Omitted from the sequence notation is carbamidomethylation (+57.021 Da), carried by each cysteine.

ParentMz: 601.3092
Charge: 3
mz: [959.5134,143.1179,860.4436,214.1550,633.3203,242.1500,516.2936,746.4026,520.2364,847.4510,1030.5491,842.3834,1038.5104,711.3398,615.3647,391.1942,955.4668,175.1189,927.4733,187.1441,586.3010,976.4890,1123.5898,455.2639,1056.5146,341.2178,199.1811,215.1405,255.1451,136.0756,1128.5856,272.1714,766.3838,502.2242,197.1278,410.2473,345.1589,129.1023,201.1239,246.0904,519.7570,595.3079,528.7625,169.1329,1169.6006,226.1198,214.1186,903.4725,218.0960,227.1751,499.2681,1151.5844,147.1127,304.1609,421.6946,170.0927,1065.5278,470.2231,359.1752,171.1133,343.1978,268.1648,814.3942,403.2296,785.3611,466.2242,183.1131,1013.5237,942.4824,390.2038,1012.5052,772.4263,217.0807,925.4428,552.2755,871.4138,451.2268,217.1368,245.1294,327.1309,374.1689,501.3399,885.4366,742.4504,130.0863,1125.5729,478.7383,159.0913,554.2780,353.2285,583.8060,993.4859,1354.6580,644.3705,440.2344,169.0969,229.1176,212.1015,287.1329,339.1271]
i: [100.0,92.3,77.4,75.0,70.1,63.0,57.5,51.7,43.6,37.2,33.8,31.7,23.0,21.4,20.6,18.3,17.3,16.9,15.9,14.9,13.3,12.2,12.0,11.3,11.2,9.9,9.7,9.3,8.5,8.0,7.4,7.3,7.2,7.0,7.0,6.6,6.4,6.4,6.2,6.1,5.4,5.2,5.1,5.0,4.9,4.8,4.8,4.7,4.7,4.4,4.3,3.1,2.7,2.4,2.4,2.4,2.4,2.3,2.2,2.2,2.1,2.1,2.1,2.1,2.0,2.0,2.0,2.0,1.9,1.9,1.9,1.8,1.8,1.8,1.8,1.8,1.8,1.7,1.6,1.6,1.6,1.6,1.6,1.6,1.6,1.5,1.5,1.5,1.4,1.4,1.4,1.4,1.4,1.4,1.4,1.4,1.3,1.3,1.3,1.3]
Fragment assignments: 175.1189 -> y1 | 287.1329 -> y2-NH3 | 304.1609 -> y2 | 353.2285 -> internal-PVR | 374.1689 -> y3-NH3 | 391.1942 -> y3 | 410.2473 -> b4 | 421.6946 -> b8²⁺ | 502.2242 -> y4-H2O | 519.7570 -> b10-H2O²⁺ | 520.2364 -> y4 | 528.7625 -> b10²⁺ | 595.3079 -> precursor-H2O³⁺ | 633.3203 -> y5 | 711.3398 -> b7 | 746.4026 -> y6 | 842.3834 -> b8 | 847.4510 -> y7 | 927.4733 -> a9 | 955.4668 -> b9 | 1038.5104 -> b10-H2O | 1056.5146 -> b10 | 1151.5844 -> b11-H2O | 1169.6006 -> b11
Ranked matches:
1. GPVREGDMLTLLESER	0.99
Precursor mass error: +1.0 ppm
Explained intensity: 34%
Bonds covered: 10 of 15
Protein: Small ribosomal subunit protein eS28 (NEMVEDRAFT_v1g149719, A7T856)
Protein's organism: Nematostella vectensis
Precursor neutral mass: 1800.906 Da
Residues the ladder does not order: G1-R4, E5-D7

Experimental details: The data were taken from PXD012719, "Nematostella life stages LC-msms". The sample was taken from Nematostella vectensis. Enzyme used for proteolysis: trypsin. Instrument | Q Exactive. The software merged each recognised isotope cluster into one peak at charge 1.